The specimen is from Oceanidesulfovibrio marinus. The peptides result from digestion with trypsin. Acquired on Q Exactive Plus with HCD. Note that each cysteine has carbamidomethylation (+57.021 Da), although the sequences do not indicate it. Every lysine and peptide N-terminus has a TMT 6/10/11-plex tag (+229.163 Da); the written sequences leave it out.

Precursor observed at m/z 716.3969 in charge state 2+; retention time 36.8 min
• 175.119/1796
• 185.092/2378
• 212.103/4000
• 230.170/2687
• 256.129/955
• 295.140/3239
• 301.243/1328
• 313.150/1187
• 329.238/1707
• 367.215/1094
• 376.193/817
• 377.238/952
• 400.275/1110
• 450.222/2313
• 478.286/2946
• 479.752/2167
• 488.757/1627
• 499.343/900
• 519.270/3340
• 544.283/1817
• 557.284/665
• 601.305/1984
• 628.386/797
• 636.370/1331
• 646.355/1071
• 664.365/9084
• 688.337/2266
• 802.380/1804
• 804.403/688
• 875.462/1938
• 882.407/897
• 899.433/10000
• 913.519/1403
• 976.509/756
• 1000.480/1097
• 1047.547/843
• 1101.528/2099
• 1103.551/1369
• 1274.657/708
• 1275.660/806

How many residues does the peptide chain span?
It contains 11 residues.

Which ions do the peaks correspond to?
175.119 = y1 | 230.170 = tag ion | 301.243 = a1 | 329.238 = b1 | 400.275 = b2 | 499.343 = b3 | 519.270 = y4 | 628.386 = b4 | 804.403 = y7 | 913.519 = b7 | 1103.551 = y10

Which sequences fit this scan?
VAVEGLDACLR
Confidence: almost certain
Also possible: nothing close
Another precursor seems to contribute: FTWPNTATTPNSGPAGGSR, charge 3, m/z 716.70; its peaks: 376.193 = y4 | 478.286 = b2 | 544.283 = y6 | 601.305 = y7 | 664.365 = b3 | 688.337 = y8 | 802.380 = y9 | 875.462 = b5 | 899.433 = y10 | 976.509 = b6 | 1000.480 = y11 | 1047.547 = b7 | 1101.528 = y12